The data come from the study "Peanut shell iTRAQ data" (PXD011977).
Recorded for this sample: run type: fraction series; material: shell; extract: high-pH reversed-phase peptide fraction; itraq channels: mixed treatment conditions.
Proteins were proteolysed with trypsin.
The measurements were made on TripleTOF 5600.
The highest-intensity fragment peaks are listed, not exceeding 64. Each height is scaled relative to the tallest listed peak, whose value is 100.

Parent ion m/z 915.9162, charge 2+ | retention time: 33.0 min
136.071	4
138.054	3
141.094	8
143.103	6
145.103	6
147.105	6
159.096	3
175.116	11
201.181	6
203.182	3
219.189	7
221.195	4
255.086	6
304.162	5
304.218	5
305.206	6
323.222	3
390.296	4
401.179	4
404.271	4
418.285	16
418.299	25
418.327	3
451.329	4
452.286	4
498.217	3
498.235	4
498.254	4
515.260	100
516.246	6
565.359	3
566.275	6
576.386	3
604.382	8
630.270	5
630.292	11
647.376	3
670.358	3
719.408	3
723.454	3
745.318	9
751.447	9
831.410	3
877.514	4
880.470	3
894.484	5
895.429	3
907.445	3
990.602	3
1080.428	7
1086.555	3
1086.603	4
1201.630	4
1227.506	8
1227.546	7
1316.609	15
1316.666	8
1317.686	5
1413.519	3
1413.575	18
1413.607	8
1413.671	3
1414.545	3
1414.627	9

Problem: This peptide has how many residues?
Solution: Residues: 12.

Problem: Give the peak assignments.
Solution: y1 (175.116); y2 (304.162); a1 (390.296); y3-17 (401.179); b1 (418.299); y4-17 (498.235); y4 (515.260); a2 (576.386); b2 (604.382); y5 (630.292); a3 (723.454); y6 (745.318); b3 (751.447); y9 (1080.428); b6 (1086.555); y10 (1227.506); b8 (1316.609); y11 (1413.575); b9 (1413.671)

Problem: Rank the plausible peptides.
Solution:
- [iTRAQ8plex]-IWFYGDDDPNER, 99%

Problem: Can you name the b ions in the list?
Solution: b1, b2, b3, b6, b8 and b9.